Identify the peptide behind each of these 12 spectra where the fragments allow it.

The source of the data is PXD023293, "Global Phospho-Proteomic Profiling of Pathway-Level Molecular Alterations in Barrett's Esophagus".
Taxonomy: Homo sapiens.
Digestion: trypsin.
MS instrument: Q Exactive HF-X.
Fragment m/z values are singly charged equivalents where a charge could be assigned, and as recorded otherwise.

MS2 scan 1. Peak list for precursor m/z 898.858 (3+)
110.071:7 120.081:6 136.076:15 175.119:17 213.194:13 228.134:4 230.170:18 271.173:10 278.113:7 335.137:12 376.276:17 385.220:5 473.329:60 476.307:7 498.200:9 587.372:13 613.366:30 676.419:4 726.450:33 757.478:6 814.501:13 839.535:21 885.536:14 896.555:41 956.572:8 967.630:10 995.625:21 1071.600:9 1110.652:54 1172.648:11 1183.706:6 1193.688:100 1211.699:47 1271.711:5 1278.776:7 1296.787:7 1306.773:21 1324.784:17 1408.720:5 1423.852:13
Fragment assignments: b9-H2O = 1193.69, y2 = 473.33, b8 = 1110.65, b9 = 1211.70, b6 = 896.56, b4 = 726.45, b3 = 613.37, b5 = 839.54, b10-H2O = 1306.77, b7 = 995.63, tag ion = 230.17, b10 = 1324.78, y1 = 376.28, y7 = 885.54, y6 = 814.50, y3 = 587.37, b11 = 1423.85, y10 = 1172.65, a7 = 967.63, y9 = 1071.60, y8 = 956.57, a10 = 1296.79, H immonium = 110.07, b2 = 476.31, a9 = 1183.71, y5 = 757.48, F immonium = 120.08, y11 = 1271.71, internal-LN = 228.13
What it could be:
* [TMT6plex]-VFHLLGVDTLVVTN[Deamidated]AAGGLNPK[TMT6plex] (prob. 99%)
Chemical formula: C118[13C]8H206N28[15N]2O34
Calculated monoisotopic mass: 2693.5522 Da
Source protein: Purine nucleoside phosphorylase (PNP, P00491)
Order taken from the database: V1-F2, G18-L19

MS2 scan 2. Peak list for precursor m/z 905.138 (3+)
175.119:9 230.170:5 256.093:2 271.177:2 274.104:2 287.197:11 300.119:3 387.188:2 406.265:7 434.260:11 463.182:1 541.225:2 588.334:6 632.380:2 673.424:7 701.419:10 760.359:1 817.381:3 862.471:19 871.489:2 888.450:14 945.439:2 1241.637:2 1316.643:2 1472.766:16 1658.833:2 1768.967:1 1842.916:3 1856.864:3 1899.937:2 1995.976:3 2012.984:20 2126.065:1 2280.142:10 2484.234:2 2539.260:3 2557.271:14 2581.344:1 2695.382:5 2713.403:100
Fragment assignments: p = 2713.40, y19 = 2012.98, y13 = 1472.77, b2 = 434.26, y22 = 2280.14, b5 = 701.42, y1 = 175.12, a5 = 673.42, a2 = 406.27, b4 = 588.33, tag ion = 230.17, y9 = 817.38, y17 = 1842.92, internal-GEP[Oxidation] = 300.12, internal-SGE-H2O = 256.09, b11 = 1241.64, b7 = 871.49, y15 = 1658.83, internal-P[Oxidation]GPSGE = 541.23, y18 = 1899.94, y10 = 945.44, internal-SGE = 274.10, b14 = 1768.97, y8 = 760.36, y20 = 2126.07
What it could be:
* [TMT6plex]-GFPGLP[Oxidation]GPSGEP[Oxidation]GK[TMT6plex]QGPSGASGER (prob. 75%)

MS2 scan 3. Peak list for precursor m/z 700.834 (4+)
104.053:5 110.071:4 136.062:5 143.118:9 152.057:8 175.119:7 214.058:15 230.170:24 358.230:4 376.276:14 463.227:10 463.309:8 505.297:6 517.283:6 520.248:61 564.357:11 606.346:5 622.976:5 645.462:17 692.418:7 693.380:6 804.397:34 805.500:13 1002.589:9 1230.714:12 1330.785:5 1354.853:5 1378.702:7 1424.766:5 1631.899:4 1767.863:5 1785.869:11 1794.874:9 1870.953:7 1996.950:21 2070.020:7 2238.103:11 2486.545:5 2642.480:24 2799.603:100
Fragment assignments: y6 = 520.25, y10 = 804.40, tag ion = 230.17, b13-H3PO4 = 1785.87, y5 = 463.23, b17-H3PO4 = 2070.02, y1 = 175.12, b4 = 693.38, b2 = 505.30, b3 = 606.35, b9-H3PO4 = 1424.77, M immonium = 104.05, b1 = 358.23
What it could be:
* [TMT6plex]-QFTSS[Phospho]SSMK[TMT6plex]GSC[Carbamidomethyl]GIGGGIGGGSSR (prob. 30%)
* [TMT6plex]-QFTSSS[Phospho]SMK[TMT6plex]GSC[Carbamidomethyl]GIGGGIGGGSSR (prob. 25%)
* [TMT6plex]-QFTSSSS[Phospho]MK[TMT6plex]GSC[Carbamidomethyl]GIGGGIGGGSSR (prob. 20%)
* [TMT6plex]-QFTSSSSMK[TMT6plex]GS[Phospho]C[Carbamidomethyl]GIGGGIGGGSSR (prob. 10%)
The peaks do not settle the modification site.

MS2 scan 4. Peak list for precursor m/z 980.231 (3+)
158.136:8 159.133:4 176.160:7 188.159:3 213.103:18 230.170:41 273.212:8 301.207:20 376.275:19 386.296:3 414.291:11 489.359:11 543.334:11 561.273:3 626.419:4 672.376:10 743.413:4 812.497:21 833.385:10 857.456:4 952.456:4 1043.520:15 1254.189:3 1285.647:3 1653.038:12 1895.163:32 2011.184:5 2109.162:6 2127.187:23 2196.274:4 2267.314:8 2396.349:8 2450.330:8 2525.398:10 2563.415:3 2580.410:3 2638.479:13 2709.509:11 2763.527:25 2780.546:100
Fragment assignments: tag ion = 230.17, y11 = 1895.16, y4 = 812.50, b1 = 301.21, y1 = 376.28, b8 = 1043.52, y9 = 1653.04, b3 = 543.33, b2 = 414.29, y2 = 489.36, b4 = 672.38, a1 = 273.21, b15-NH3 = 2109.16, b5 = 743.41, b6 = 857.46, y3 = 626.42, a2 = 386.30, b10 = 1285.65, y17-NH3^2 = 1254.19
What it could be:
* [TMT6plex]-ALEEANADLEVK[TMT6plex]IRDWHLK[TMT6plex] isolated at M+1 (prob. 99%)
Chemical formula: C124[13C]12H220N31[15N]3O37
Calculated monoisotopic mass: 2936.6692 Da
Source protein: Keratin, type I cytoskeletal 13 (KRT13, P13646)
Order taken from the database: A7-D8, L9-E10, V11-D15

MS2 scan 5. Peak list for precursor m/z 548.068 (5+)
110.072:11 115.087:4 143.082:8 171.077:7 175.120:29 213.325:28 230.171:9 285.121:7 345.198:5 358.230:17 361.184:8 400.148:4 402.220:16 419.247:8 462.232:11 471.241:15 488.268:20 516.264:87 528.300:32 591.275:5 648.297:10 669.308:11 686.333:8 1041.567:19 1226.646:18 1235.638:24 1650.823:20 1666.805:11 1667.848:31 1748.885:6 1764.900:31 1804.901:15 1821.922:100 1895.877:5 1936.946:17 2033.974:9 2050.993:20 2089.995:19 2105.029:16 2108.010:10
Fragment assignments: y15 = 1821.92, b3 = 516.26, y14 = 1764.90, y13 = 1667.85, y1 = 175.12, y13-NH3 = 1650.82, a3 = 488.27, y17 = 2050.99, y7 = 1041.57, y18-H2O = 2090.00, y9 = 1226.65, y16 = 1936.95, b2 = 402.22, y15-NH3 = 1804.90, H immonium = 110.07, b5-NH3 = 669.31, y18 = 2108.01, tag ion = 230.17, y17-NH3 = 2033.97, internal-P[Oxidation]G-CO = 143.08, y3 = 361.18, b5 = 686.33, internal-GNP[Oxidation] = 285.12, internal-P[Oxidation]G = 171.08, b1 = 345.20, internal-P[Oxidation]GND = 400.15
What it could be:
* [TMT6plex]-DGNP[Oxidation]GNDGPP[Oxidation]GRDGQP[Oxidation]GH[Oxidation]K[TMT6plex]GER (prob. 40%)

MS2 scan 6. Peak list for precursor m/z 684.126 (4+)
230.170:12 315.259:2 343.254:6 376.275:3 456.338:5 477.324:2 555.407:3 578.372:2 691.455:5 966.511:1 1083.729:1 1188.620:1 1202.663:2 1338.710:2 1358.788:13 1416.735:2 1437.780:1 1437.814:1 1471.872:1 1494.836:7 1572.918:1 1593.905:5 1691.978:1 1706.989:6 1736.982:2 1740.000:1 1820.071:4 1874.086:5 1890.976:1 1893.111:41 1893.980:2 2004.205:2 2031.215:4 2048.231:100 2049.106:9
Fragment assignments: tag ion = 230.17, y10-NH3 = 1416.74
What it could be:
* [TMT6plex]-VVLSESVQVEK[TMT6plex]GDTEQEIQ[Deamidated]R isolated at M+1 (prob. 20%)
* [TMT6plex]-VVLSESVQVEK[TMT6plex]GDTEQ[Deamidated]EIQR isolated at M+1 (prob. 15%)
* [TMT6plex]-VVLSESVQ[Deamidated]VEK[TMT6plex]GDTEQEIQR isolated at M+1 (prob. 15%)
* [TMT6plex]-RLDLSHLRQSSDPM[Oxidation]LSEFK[TMT6plex] (prob. 10%)

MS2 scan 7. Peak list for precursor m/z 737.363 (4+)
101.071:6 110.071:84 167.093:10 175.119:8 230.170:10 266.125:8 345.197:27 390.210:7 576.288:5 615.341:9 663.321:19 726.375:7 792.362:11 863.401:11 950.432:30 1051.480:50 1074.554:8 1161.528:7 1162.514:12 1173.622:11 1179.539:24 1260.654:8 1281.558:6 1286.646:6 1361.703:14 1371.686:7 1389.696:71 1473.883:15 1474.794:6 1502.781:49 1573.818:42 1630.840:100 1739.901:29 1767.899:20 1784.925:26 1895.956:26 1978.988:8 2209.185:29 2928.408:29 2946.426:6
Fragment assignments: b13 = 1630.84, H immonium = 110.07, b10 = 1389.70, y10 = 1051.48, b11 = 1502.78, b12 = 1573.82, y9 = 950.43, a14 = 1739.90, b1 = 345.20, b15 = 1895.96, y11 = 1179.54, b14 = 1767.90, y6 = 663.32, a10 = 1361.70, y11-NH3 = 1162.51, y7 = 792.36, y8 = 863.40, b8 = 1173.62, tag ion = 230.17, b3 = 615.34, b16-H2O = 1978.99, internal-HQ = 266.13, y1 = 175.12, b9 = 1260.65, b7 = 1074.55, y4 = 390.21, b4-NH3 = 726.38, y11-H2O = 1161.53, b10-H2O = 1371.69, p = 2946.43, a11 = 1474.79, Q immonium = 101.07, y5 = 576.29
What it could be:
* [TMT6plex]-N[Deamidated]NRQPYAVSELAGHQTSAESWGTGR (prob. 98%)
Chemical formula: C122[13C]4H193N38[15N]O43
Calculated monoisotopic mass: 2945.4219 Da
Source protein: Large ribosomal subunit protein uL4 (RPL4, P36578)
Order taken from the database: N2-R3, Q4-A7, G22-G24

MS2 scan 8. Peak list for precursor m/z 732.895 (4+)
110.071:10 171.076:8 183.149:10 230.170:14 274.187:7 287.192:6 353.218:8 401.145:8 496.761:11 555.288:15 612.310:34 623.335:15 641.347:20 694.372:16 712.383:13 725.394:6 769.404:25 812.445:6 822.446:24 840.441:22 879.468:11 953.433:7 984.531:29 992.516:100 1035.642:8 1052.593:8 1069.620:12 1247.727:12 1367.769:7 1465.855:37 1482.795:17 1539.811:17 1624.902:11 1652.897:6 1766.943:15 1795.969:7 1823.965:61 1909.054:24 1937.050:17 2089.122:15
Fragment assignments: y10 = 992.52, b16 = 1823.97, y6 = 612.31, b7 = 769.40, a17 = 1909.05, y8 = 822.45, b8 = 840.44, b5 = 641.35, b13 = 1539.81, b12 = 1482.80, b17 = 1937.05, b6-H2O = 694.37, y5 = 555.29, b15 = 1766.94, y19 = 2089.12, b5-H2O = 623.34, tag ion = 230.17, b6 = 712.38, y10^2 = 496.76, a14 = 1624.90, y9 = 879.47, internal-P[Oxidation]G = 171.08, a16 = 1795.97, b11 = 1367.77, b1 = 287.19, a8 = 812.45, y7 = 725.39, b14 = 1652.90
What it could be:
* [TMT6plex]-GPP[Oxidation]GSAGAP[Oxidation]GK[TMT6plex]DGLNGLP[Oxidation]GPIGP[Oxidation]P[Oxidation]GPR (prob. 35%)
* [TMT6plex]-GPP[Oxidation]GSAGAP[Oxidation]GK[TMT6plex]DGLNGLP[Oxidation]GPIGPP[Oxidation]GP[Oxidation]R (prob. 35%)
The peaks do not settle the modification site.

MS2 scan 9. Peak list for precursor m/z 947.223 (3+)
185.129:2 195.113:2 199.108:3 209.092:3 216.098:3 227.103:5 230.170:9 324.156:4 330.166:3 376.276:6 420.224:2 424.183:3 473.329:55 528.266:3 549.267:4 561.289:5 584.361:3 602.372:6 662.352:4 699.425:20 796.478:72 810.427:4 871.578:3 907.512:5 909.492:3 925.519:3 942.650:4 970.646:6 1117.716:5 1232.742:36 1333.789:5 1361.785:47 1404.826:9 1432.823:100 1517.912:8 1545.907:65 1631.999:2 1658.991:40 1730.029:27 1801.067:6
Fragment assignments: b9 = 1432.82, y5 = 796.48, b10 = 1545.91, y2 = 473.33, b8 = 1361.79, b11 = 1658.99, b7 = 1232.74, b12 = 1730.03, y4 = 699.43, a9 = 1404.83, tag ion = 230.17, a10 = 1517.91, y1 = 376.28, y3 = 602.37, b5 = 970.65, b13 = 1801.07, a8 = 1333.79, b6 = 1117.72, internal-EP = 227.10, y6-H2O = 907.51, internal-EPP = 324.16, a5 = 942.65, y3-H2O = 584.36, internal-EP-CO = 199.11, internal-EP-H2O = 209.09, b4 = 871.58, y6 = 925.52, internal-AI = 185.13, internal-PP = 195.11
What it could be:
* [TMT6plex]-GLK[TMT6plex]NVFDEAILAALEPPEPK[TMT6plex] isolated at M+1 (prob. 99%)
Chemical formula: C123[13C]12H219N26[15N]3O36
Calculated monoisotopic mass: 2837.6511 Da
Source protein: Cell division control protein 42 homolog (CDC42, P60953)
Order taken from the database: G1-N4

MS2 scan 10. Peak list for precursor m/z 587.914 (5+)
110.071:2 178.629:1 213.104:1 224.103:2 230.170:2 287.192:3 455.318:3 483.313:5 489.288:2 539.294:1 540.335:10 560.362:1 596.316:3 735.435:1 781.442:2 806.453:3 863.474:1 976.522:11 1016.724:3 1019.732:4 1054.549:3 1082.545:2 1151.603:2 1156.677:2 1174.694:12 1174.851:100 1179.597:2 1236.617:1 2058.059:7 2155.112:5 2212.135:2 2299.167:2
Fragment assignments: y10 = 976.52, b4 = 540.34, y19 = 2058.06, b3 = 483.31, y20 = 2155.11, y6 = 596.32, b1 = 287.19, a3 = 455.32, y8 = 806.45, tag ion = 230.17, H immonium = 110.07, b7 = 781.44, y22 = 2299.17, y21 = 2212.14, y9 = 863.47, y5 = 539.29
What it could be:
* [TMT6plex]-GPVGPSGPP[Oxidation]GK[TMT6plex]DGTSGHP[Oxidation]GPIGPP[Oxidation]GPR (prob. 30%)

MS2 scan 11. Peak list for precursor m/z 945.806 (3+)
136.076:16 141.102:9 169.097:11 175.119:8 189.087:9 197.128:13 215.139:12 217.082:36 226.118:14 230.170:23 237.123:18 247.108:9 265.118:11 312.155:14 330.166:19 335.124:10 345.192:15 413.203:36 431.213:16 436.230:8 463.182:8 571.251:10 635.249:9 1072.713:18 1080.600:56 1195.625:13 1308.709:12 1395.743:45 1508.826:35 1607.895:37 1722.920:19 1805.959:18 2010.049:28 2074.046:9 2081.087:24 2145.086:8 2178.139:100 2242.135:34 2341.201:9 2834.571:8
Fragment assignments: y18-CH4SO = 2178.14, y7 = 1080.60, y10 = 1395.74, y12 = 1607.90, b2 = 217.08, b4-H2O = 413.20, y11 = 1508.83, y18 = 2242.14, y16-CH4SO = 2010.05, y17-CH4SO = 2081.09, tag ion = 230.17, b3 = 330.17, y13 = 1722.92, y14-CH4SO = 1805.96, internal-TY-CO = 237.12, b4 = 431.21, Y immonium = 136.08, internal-PAG = 226.12, b3-H2O = 312.16, y8 = 1195.63, internal-IT-H2O = 197.13, y9 = 1308.71, internal-IT = 215.14, internal-PA = 169.10, internal-TY = 265.12, internal-PA-CO = 141.10, internal-TY-H2O = 247.11, y19-CH4SO = 2341.20, a2 = 189.09, y16 = 2074.05, internal-PAGFM[Oxidation]D = 635.25, y1 = 175.12, y3 = 436.23, y17 = 2145.09
What it could be:
* TDITYPAGFM[Oxidation]DVISIDK[TMT6plex]TGENFR (prob. 90%)
* TDITYP[Oxidation]AGFMDVISIDK[TMT6plex]TGENFR (prob. 5%)
The peaks do not settle the modification site.
Chemical formula: C123[13C]4H196N29[15N]O41S
Calculated monoisotopic mass: 2834.4000 Da
Source protein: Small ribosomal subunit protein eS4, X isoform (RPS4X, P62701)
Order taken from the database: T1-D2, G8-M10, K17-E20, N21-F22

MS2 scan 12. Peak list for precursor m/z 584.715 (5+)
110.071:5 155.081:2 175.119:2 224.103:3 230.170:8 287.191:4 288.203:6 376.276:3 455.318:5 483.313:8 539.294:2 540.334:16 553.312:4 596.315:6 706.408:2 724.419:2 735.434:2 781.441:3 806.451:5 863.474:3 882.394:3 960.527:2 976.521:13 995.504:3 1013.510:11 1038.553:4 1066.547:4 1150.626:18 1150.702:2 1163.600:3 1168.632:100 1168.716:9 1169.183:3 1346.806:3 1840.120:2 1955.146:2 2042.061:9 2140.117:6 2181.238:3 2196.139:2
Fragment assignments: b4 = 540.33, y10 = 976.52, y19 = 2042.06, tag ion = 230.17, b3 = 483.31, y6 = 596.32, H immonium = 110.07, a3 = 455.32, y8 = 806.45, b1 = 287.19, b7 = 781.44, y9 = 863.47, y5 = 539.29, b6 = 724.42, y21 = 2196.14, y1 = 175.12, b6-H2O = 706.41
What it could be:
* [TMT6plex]-GPVGPSGPPGK[TMT6plex]DGTSGHP[Oxidation]GPIGPP[Oxidation]GPR (prob. 30%)